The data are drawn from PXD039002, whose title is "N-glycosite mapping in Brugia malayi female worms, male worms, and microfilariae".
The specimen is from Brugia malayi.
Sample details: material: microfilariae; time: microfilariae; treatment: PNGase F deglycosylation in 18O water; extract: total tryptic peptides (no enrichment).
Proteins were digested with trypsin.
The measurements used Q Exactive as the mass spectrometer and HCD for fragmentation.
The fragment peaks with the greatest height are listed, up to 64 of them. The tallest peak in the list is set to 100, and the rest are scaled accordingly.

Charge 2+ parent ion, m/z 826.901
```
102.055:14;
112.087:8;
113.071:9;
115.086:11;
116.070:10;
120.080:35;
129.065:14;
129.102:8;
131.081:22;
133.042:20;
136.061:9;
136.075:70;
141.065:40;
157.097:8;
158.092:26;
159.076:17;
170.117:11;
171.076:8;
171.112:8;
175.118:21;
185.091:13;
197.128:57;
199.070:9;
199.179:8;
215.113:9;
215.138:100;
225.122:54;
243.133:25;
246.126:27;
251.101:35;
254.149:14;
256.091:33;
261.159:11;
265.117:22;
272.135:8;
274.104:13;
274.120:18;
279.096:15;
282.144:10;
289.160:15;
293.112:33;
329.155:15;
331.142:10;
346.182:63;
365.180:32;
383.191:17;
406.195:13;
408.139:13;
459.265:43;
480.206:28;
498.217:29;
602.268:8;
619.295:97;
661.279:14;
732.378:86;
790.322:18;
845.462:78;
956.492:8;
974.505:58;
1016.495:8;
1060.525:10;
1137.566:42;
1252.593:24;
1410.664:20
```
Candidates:
  ELGTDYELLC[Carbamidomethyl]LGGGR (99%)
Modified residues: carbamidomethylation on C10
Monoisotopic mass: 1651.7876 Da
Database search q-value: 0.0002
Protein's organism: Brugia malayi
Observed mass: 1651.787 Da
Order not fixed by the main ion series: E1-L2, G3-T4
Peak identities: 102.06 = a1 | 112.09 = immonium R-NH3 | 131.08 = internal GT-CO | 133.04 = immonium C(cam) | 136.08 = immonium Y | 141.07 = internal GT-H2O | 158.09 = y1-NH3 | 159.08 = internal GT | 171.11 = internal LG | 175.12 = y1 | 215.11 = y2-NH3 | 215.14 = a2 | 225.12 = b2-H2O | 243.13 = b2 | 246.13 = internal LC[Carbamidomethyl]-CO | 251.10 = internal DY-CO | 256.09 = internal GTD-H2O | 265.12 = internal YE-CO | 272.14 = y3-NH3 | 274.10 = internal GTD | 274.12 = internal LC[Carbamidomethyl] | 279.10 = internal DY | 282.14 = b3-H2O | 289.16 = y3 | 293.11 = internal YE | 329.16 = y4-NH3 | 331.14 = internal C[Carbamidomethyl]LG | 346.18 = y4 | 383.19 = b4-H2O | 406.20 = internal YEL | 408.14 = internal DYE | 459.27 = y5 | 498.22 = b5-H2O | 602.27 = y6-NH3 | 619.30 = y6 | 661.28 = b6-H2O | 732.38 = y7 | 790.32 = b7-H2O | 845.46 = y8 | 956.49 = y9-H2O | 974.51 = y9 | 1016.50 = b9-H2O | 1137.57 = y10 | 1252.59 = y11 | 1410.66 = y13